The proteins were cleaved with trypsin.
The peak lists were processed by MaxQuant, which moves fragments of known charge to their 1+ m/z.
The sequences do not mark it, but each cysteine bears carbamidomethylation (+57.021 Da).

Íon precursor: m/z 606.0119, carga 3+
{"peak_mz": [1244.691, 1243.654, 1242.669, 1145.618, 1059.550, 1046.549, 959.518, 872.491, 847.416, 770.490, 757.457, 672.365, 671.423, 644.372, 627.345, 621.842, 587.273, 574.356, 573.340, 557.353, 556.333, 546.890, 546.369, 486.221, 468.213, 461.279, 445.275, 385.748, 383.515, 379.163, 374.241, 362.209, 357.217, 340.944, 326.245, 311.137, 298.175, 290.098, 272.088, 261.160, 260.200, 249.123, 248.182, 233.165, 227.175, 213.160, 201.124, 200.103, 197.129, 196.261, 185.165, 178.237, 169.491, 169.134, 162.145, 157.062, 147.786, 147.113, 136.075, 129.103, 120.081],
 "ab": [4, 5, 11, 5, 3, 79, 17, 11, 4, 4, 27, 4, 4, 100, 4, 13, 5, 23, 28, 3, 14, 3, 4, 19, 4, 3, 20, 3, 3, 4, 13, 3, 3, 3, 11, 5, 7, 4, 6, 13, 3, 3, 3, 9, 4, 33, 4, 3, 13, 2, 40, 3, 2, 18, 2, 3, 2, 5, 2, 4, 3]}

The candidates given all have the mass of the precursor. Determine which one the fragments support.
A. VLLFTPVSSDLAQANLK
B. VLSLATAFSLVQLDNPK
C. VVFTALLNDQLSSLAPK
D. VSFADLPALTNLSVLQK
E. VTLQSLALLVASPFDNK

A (VLLFTPVSSDLAQANLK). Matches among the b and y ions: 19 for A, 2 for B, 1 for C, 3 for D and 4 for E.

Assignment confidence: very high
Interpreted peaks: 147.113 y1 | 260.200 y2 | 374.241 y3 | 445.275 y4 | 573.340 y5 | 644.372 y6 | 757.457 y7 | 872.491 y8 | 959.518 y9 | 1046.549 y10 | 1145.618 y11 | 1242.669 y12 | 621.842 y12 2+ | 672.365 y13 2+ | 213.160 b2 | 326.245 b3 | 574.356 b5 | 671.423 b6 | 770.490 b7 | 129.103 y1-H2O | 357.217 y3-NH3 | 627.345 y6-NH3 | 185.165 a2 | 546.369 a5 | 169.134 internal-PV-CO | 197.129 internal-PV | 200.103 internal-AQ | 227.175 internal-LL | 233.165 internal-LF-CO | 249.123 internal-FT | 261.160 internal-LF | 272.088 internal-SSD-H2O | 290.098 internal-SSD | 298.175 internal-TPV | 362.209 internal-LFT | 486.221 internal-PVSSD | 120.081 imm(F)